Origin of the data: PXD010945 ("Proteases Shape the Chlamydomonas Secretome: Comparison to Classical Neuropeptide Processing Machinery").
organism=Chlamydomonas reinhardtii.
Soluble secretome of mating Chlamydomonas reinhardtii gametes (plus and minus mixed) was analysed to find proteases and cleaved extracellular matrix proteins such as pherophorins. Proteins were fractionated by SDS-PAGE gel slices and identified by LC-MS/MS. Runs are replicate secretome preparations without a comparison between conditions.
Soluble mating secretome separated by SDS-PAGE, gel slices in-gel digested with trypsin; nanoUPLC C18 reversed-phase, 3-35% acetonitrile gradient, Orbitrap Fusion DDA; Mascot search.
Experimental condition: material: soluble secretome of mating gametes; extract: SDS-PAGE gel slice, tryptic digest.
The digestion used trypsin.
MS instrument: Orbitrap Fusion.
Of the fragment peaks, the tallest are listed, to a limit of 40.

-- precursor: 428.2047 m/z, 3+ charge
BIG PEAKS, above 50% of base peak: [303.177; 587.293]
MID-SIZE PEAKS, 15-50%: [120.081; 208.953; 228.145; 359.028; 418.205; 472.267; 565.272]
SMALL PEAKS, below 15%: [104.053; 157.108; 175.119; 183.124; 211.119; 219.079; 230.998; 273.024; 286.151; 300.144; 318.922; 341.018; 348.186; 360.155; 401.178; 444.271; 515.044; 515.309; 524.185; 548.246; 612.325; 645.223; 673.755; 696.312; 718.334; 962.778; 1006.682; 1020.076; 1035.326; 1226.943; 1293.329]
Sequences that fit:
- RAPFDMFDQR, firm
Modifications: none; Formula: C56H83N17O16S; Measured neutral mass: 1281.592 Da
Fragment annotation:
M immonium 104.053
F immonium 120.081
y1-H2O 157.108
y1 175.119
b2-NH3 211.119
b2 228.145
y2-NH3 286.151
y2 303.177
internal-PFD 360.155
y3-NH3 401.178
y3 418.205
a4 444.271
b4 472.267
y4-NH3 548.246
y4 565.272
b5 587.293
y5 696.312
b6 718.334